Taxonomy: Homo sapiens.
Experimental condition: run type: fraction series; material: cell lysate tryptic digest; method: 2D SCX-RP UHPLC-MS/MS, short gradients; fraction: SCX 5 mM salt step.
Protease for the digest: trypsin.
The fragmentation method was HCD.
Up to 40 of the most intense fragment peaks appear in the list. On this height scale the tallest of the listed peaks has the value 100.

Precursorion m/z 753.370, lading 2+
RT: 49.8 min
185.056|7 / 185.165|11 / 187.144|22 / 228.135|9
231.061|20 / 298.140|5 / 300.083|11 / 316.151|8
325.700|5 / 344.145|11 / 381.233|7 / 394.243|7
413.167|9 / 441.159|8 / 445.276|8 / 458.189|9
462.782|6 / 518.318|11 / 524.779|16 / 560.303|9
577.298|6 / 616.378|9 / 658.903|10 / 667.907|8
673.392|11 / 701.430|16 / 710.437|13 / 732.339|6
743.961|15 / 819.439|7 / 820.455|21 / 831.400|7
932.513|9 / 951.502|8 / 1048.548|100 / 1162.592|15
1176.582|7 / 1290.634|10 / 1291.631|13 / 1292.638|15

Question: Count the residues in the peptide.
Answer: 13 residues long.

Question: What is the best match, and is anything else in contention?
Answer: N[+0.9840]DLNPMFLDQVAK
Estimated confidence: 99%
Alternative assignments: none

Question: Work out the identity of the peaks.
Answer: int(LN) at 228.135, b2 at 231.061, a3 at 316.151, b3 at 344.145, b4-17 at 441.159, y4 at 445.276, b4 at 458.189, y9^2 at 524.779, y5 at 560.303, y6 at 673.392, int(PMFLDQ) at 732.339, y7 at 820.455, y8 at 951.502, y9 at 1048.548, y10 at 1162.592

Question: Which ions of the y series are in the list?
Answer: y4, y5, y6, y7, y8, y9 and y10.

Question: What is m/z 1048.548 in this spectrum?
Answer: m/z 1048.548 is assigned as y9, that is, the last 9 residues (PMFLDQVAK), charge 1+.

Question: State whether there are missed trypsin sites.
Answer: No, none.